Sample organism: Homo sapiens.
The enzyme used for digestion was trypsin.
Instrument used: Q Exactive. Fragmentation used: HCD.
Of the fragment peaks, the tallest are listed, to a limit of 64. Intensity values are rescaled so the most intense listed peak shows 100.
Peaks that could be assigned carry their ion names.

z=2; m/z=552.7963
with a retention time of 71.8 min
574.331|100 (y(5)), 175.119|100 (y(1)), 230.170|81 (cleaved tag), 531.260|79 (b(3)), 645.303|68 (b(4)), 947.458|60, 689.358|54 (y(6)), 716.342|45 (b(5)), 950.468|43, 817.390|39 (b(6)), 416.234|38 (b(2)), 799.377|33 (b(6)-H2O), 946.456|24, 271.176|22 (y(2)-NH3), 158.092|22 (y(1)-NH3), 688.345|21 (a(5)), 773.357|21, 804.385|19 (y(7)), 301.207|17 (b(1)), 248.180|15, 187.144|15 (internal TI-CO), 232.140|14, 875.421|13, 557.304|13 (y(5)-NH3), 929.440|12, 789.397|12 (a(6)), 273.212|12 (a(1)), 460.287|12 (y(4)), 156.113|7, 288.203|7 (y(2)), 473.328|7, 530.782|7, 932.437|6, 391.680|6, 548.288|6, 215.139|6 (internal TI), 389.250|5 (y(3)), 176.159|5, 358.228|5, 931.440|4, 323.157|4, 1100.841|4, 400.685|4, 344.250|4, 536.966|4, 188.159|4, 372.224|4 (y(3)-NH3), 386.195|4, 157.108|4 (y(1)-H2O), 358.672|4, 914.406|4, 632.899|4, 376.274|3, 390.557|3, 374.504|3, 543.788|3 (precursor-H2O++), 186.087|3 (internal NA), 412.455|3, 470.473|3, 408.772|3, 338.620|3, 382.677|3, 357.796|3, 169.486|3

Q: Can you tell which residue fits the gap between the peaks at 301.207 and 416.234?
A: Here the gap is 115.027, a match for aspartate (D) with its residue mass of 115.027.

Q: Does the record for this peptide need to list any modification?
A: Yes, list a TMT 6/10/11-plex tag on the N-terminus.

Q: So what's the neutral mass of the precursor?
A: Mass (neutral) 1103.578 Da, computed as (m/z − 1.00728) × 2.

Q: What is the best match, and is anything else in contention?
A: [TMT6plex]-ADDNATIR
Assignment confidence: 0.99
Close rivals: none

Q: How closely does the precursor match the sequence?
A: The m/z calculates to 552.7960, so the error is +0.6 ppm.